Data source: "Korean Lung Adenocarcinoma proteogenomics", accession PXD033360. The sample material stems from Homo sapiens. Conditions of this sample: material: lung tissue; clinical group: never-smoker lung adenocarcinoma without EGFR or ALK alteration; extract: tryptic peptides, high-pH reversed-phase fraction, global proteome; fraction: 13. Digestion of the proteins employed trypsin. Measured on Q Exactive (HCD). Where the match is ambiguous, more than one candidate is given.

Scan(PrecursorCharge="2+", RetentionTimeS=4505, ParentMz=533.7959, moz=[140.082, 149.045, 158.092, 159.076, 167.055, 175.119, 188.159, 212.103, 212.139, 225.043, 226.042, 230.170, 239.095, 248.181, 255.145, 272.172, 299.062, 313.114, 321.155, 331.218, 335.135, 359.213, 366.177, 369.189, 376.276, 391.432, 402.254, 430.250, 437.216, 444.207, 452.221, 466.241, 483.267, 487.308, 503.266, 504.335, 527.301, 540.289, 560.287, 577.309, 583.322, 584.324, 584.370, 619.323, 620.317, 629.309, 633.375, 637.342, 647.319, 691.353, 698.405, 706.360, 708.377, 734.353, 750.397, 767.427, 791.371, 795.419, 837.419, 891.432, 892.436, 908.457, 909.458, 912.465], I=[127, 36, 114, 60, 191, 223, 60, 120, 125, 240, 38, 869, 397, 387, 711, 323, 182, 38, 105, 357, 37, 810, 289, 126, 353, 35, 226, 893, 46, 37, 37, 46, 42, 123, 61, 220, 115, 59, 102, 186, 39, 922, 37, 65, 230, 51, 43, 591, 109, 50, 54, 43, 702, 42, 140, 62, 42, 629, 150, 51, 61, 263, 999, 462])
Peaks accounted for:
175.119: y1 +R
272.172: y2 +P
483.267: y4 +PN
540.289: y5 +G
637.342: y6 +P
708.377: y7 +A
359.213: b1 +[TMT6plex]-E
430.250: b2 +A
527.301: b3 +P
584.324: b4 +G
795.419: b6 +PN
158.092: y1-NH3
255.145: y2-NH3
369.189: y3-NH3
466.241: y4-NH3
620.317: y6-NH3
691.353: y7-NH3
331.218: a1
402.254: a2
767.427: a6
212.103: internal PN
366.177: internal PGPN
230.170: whole tag
Assignment: [TMT6plex]-EAPGPNPR, near certain, 99%
Molecular formula: C43[13C]4H76N13[15N]O14; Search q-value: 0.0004; Measured neutral mass: 1065.577 Da